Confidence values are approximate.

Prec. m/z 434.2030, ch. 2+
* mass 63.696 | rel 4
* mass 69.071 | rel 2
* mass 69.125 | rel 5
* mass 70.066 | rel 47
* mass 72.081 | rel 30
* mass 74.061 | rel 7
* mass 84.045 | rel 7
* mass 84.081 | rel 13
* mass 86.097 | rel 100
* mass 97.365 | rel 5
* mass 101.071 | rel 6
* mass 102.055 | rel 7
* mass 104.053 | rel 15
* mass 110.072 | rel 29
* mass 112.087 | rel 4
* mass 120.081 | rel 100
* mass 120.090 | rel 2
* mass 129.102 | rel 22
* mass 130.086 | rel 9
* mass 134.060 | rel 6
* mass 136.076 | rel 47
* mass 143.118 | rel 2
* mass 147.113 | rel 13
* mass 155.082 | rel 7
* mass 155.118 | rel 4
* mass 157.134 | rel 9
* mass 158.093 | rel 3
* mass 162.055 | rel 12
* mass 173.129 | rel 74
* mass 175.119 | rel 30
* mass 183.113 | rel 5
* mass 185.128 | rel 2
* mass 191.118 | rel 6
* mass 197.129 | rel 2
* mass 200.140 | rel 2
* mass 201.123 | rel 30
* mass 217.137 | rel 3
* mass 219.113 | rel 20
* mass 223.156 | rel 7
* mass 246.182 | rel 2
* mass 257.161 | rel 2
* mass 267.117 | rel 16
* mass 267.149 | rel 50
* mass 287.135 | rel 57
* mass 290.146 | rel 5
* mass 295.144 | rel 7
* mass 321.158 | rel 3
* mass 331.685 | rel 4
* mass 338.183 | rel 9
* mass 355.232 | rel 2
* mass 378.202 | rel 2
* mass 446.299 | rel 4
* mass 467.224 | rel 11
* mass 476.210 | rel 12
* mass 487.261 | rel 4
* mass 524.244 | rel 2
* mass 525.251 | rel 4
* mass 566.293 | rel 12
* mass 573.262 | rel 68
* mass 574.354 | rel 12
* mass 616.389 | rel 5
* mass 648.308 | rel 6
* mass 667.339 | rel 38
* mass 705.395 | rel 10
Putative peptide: FFPGEDR (confidence 80%)
Neutral mass: 866.391 Da
Fragment ions:
y1 +R	175.119
y2 +D	290.146
y4 +GE	476.210
y5 +P	573.262
y5++	287.135
b2 +FF	295.144
y1-NH3	158.093
a2	267.149
imm P	70.066
imm E-H2O	84.045
imm E	102.055
imm R-NH3	112.087
imm F	120.081

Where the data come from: The sample is from Paracoccus denitrificans SD1. Sample details: material: cells. Cleavage enzyme: trypsin. Peptides were fragmented with HCD and the spectra were recorded on Orbitrap Exploris 480.